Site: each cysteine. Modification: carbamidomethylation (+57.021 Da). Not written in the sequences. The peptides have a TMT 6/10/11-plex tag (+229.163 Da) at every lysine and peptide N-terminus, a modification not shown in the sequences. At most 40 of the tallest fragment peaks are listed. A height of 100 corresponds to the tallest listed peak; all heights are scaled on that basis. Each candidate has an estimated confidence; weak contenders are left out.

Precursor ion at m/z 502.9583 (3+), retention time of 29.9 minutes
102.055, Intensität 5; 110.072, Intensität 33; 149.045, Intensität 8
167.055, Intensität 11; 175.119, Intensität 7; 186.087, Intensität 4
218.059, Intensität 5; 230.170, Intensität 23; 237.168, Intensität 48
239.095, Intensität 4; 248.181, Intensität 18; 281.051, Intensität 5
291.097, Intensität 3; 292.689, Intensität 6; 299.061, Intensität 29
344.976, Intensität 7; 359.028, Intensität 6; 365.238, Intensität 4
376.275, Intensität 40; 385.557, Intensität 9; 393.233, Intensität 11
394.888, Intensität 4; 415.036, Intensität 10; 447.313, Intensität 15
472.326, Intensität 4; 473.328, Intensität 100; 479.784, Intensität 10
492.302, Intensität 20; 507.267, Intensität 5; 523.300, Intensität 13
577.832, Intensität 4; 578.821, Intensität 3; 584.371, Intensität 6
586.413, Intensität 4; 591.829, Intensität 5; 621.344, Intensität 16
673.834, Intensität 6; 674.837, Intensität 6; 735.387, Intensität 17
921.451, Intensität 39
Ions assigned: [(376.28, "y1+"), (473.33, "y2+"), (237.17, "y2++"), (586.41, "y3+"), (393.23, "b1+"), (492.30, "b2+"), (621.34, "b3+"), (735.39, "b4+"), (921.45, "b6+"), (365.24, "a1+"), (186.09, "int. NA"), (102.06, "imm. E"), (230.17, "tag ion")]
Assignment: YVENADLPK
Probability correct: 99%
Other possibilities: none
PTMs: only the fixed ones
Elemental formula: C63[13C]8H113N13[15N]2O20
Bonds covered: 7 of 8
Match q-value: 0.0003
Protein match: DNA gyrase subunit B (gyrB, A0A6P1ZNB8)
Residues: 296-304
Protein's organism: Oceanidesulfovibrio marinus
Observed mass: 1505.853 Da

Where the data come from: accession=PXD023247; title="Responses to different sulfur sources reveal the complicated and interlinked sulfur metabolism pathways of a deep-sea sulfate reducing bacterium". The material is from Oceanidesulfovibrio marinus. The sample: run type: fraction series; strain: CS1; material: cells. Protein digestion was performed with trypsin. The instrument was Q Exactive Plus, and the fragmentation method was HCD.